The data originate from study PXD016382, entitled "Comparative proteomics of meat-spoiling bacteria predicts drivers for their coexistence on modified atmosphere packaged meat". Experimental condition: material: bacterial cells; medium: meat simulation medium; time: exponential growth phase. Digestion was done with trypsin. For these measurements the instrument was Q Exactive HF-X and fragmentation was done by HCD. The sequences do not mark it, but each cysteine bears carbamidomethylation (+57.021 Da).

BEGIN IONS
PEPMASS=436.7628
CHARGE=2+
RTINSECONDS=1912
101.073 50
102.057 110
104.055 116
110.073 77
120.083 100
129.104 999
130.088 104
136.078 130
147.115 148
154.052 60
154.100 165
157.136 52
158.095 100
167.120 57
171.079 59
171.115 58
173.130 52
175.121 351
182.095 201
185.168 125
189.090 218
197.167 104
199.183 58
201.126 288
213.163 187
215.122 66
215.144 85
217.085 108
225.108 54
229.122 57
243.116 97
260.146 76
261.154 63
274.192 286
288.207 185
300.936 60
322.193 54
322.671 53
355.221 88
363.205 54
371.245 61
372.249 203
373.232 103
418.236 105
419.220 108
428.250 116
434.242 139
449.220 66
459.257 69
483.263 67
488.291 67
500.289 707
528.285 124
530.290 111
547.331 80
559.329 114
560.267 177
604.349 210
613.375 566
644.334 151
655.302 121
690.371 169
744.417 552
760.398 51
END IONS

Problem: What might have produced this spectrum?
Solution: KMLPEVR (confidence 99%)

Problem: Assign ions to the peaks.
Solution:
500.29	y4
613.38	y5
744.42	y6
175.12	y1
274.19	y2
104.06	Imm-M
428.25	precursor-NH3^2
102.06	Imm-E
373.23	b3
158.10	y1-NH3
243.12	b2-NH3
355.22	b3-H2O
260.15	b2
483.26	y4-NH3

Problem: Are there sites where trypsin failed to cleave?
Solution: Yes, 1; the enzyme did not cut after K1.

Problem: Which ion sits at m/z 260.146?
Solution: mz=260.146; ion=b2; description=the first 2 residues (KM), charge 1+